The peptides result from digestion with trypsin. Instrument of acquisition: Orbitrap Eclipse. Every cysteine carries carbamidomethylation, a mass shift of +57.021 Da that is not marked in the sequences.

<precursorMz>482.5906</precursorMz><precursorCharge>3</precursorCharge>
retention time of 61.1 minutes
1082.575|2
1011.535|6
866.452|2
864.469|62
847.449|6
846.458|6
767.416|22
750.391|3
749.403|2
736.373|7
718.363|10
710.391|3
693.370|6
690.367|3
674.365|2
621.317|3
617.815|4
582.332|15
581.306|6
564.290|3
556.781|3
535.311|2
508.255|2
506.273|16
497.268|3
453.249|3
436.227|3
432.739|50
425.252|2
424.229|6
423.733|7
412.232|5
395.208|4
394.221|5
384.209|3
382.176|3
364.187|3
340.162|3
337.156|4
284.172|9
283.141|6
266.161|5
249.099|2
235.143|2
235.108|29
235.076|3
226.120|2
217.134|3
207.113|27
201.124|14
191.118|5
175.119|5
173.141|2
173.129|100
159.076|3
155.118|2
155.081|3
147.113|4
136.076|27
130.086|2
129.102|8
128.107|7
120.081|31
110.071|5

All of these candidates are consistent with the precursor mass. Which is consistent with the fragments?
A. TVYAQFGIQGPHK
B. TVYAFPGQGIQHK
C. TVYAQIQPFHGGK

B. Compare the matched b and y ions: 8 for A, 15 for B and 6 for C.

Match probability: 0.99
Matched peaks:
| m/z | ion |
|---|---|
| 110.07 | imm H |
| 120.08 | imm F |
| 129.10 | y1-18 |
| 130.09 | y1-17 |
| 136.08 | imm Y |
| 147.11 | y1 |
| 155.08 | int. PG |
| 173.13 | a2 |
| 201.12 | b2 |
| 207.11 | int. YA-28 |
| 235.11 | int. YA |
| 266.16 | y2-18 |
| 283.14 | int. PGQ |
| 284.17 | y2 |
| 340.16 | int. PGQG |
| 364.19 | b3 |
| 382.18 | int. YAF |
| 384.21 | y7^2 |
| 394.22 | y3-18 |
| 395.21 | y3-17 |
| 412.23 | y3 |
| 424.23 | y8-17^2 |
| 432.74 | y8^2 |
| 453.25 | int. PGQGI |
| 506.27 | y9^2 |
| 581.31 | int. PGQGIQ |
| 582.33 | y5 |
| 693.37 | y6-17 |
| 710.39 | y6 |
| 718.36 | b7-18 |
| 736.37 | b7 |
| 750.39 | y7-17 |
| 767.42 | y7 |
| 847.45 | y8-17 |
| 864.47 | y8 |
| 1011.54 | y9 |
| 1082.58 | y10 |